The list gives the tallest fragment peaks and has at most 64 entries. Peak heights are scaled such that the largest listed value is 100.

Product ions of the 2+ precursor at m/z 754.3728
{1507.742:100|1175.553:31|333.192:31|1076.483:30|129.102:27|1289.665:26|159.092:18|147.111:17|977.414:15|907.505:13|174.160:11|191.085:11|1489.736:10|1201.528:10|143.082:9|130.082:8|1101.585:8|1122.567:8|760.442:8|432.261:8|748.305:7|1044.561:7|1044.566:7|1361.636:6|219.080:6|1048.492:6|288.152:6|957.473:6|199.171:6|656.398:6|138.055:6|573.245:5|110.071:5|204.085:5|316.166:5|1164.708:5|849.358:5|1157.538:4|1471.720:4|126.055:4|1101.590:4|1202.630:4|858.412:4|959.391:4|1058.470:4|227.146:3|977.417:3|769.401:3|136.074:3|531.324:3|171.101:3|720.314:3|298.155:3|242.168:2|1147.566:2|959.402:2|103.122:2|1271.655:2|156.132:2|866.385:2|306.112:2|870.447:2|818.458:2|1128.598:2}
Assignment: SMSTGHFTQVVWK
Est. probability: 99%
Competing matches: none in contention
Error: +1.4 ppm
Cleavages seen: 11 of 12
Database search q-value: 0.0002
Neutral mass: 1506.731 Da
Order taken from the database: S1-M2
Peak assignments: y1 147.111 | y2 333.192 | y3 432.261 | y4 531.324 | y6 760.442 | y7 907.505 | y8 1044.561 | y9 1101.585 | y10 1202.630 | y11 1289.665 | b2 219.080 | b3 306.112 | b7 748.305 | b8 849.358 | b9 977.414 | b10 1076.483 | b11 1175.553 | b12 1361.636 | y1-H2O 129.102 | y2-NH3 316.166 | y11-H2O 1271.655 | b9-H2O 959.402 | b10-H2O 1058.470 | b11-H2O 1157.538 | a2 191.085 | a7 720.314 | a10 1048.492 | p 1507.742 | imm(H) 110.071 | imm(W) 159.092

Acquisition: enzyme=trypsin.